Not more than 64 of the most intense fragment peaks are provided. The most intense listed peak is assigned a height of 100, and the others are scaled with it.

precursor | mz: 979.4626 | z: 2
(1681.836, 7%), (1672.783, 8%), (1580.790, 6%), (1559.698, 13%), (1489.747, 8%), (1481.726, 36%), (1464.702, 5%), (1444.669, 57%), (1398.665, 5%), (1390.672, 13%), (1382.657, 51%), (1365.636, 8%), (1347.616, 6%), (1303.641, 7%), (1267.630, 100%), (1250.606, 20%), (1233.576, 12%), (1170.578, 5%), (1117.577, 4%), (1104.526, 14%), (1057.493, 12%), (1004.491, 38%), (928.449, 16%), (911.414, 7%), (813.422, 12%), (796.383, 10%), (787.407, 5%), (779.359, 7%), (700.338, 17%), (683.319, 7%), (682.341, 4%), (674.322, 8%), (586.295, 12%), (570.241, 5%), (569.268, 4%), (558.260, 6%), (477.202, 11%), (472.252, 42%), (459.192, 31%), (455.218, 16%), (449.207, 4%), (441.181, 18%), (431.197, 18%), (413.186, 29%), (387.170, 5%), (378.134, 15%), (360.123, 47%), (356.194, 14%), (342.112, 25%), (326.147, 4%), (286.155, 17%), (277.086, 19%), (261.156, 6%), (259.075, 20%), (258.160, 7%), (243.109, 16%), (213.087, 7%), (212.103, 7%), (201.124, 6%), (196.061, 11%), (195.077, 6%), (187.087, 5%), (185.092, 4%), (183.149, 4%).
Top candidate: EM(+15.99)TVVDPLEDINNPNNK (secure)
Modifications: oxidation on M2 | Formula: C81H132N22O32S | Theoretical neutral mass: 1956.9099 Da | Error: +0.4 ppm | Protein match: Ribosome biogenesis protein YTM1 (YTM1, Q12024) | Protein positions: 240-256 | Protein's organism: Saccharomyces cerevisiae | Neutral mass: 1956.911 Da | Order taken from the database: E1-M2, P14-N15, N16-K17
Interpreted peaks: internal TV (201.124) | internal NP (212.103) | b2-CH4SO+ (213.087) | b2-H2O+ (259.075) | y2+ (261.156) | b2+ (277.086) | internal NNP (326.147) | b3-H2O+ (360.123) | b3+ (378.134) | a4+ (449.207) | b4-H2O+ (459.192) | y4+ (472.252) | b4+ (477.202) | b5-H2O+ (558.260) | y5-NH3+ (569.268) | y5+ (586.295) | internal PLEDIN (682.341) | y6+ (700.338) | y7+ (813.422) | y8+ (928.449) | y9+ (1057.493) | y10+ (1170.578) | y11-NH3+ (1250.606) | y11+ (1267.630) | y12-NH3+ (1365.636) | y12+ (1382.657) | y13-NH3+ (1464.702) | y13+ (1481.726) | y14+ (1580.790) | y15+ (1681.836)

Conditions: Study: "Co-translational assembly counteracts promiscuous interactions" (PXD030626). The sample originates from Saccharomyces cerevisiae. Strep-Tactin affinity pull-down eluates reduced (TCEP), alkylated (IAA), S-trap tryptic digestion, OASIS desalting; nano-LC C18 (50 cm) 90 min gradient, data-dependent HCD on Orbitrap Fusion Lumos. Recorded for this sample: material: affinity pull-down eluate. Cleaved with trypsin. Recorded on Orbitrap Fusion Lumos. Peaks come from MaxQuant's processed lists, in which most multiply charged fragments are given as 1+.